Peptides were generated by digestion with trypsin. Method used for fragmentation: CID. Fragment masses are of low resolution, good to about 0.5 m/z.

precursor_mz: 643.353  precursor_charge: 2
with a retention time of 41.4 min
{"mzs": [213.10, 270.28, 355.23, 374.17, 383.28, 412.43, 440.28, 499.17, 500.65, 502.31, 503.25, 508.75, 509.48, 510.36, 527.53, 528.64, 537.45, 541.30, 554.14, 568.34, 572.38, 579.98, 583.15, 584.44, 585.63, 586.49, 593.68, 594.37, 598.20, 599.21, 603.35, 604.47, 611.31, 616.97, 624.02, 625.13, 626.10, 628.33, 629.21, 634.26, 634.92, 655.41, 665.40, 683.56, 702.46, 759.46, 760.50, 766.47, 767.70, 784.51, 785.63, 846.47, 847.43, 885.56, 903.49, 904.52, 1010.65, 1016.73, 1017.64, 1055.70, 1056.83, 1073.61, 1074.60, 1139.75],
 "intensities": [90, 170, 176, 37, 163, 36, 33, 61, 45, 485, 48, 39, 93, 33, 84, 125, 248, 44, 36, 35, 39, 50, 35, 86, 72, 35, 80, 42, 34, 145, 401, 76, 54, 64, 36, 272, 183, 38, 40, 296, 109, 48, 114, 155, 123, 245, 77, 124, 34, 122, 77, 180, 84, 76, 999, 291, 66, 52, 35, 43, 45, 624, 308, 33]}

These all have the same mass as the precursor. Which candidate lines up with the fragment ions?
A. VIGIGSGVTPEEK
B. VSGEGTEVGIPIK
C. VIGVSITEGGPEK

VIGIGSGVTPEEK (A).

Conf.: 99%
Fragment assignments: y4 502.31, y5 603.35, y6 702.46, y7 759.46, y8 846.47, y9 903.49, y11 1073.61, y11++ 537.45, b2 213.10, b3 270.28, b4 383.28, b5 440.28, b7 584.44, b8 683.56, b9 784.51, b11 1010.65, b12 1139.75, y9-H2O 885.56, b8-H2O 665.40, b9-H2O 766.47, a4 355.23, a5 412.43, precursor-H2O++ 634.26, y4 13C 503.25, y5 13C 604.47, y7 13C 760.50, b9 13C 785.63, y8 13C 847.43, y9 13C 904.52, y11 13C 1074.60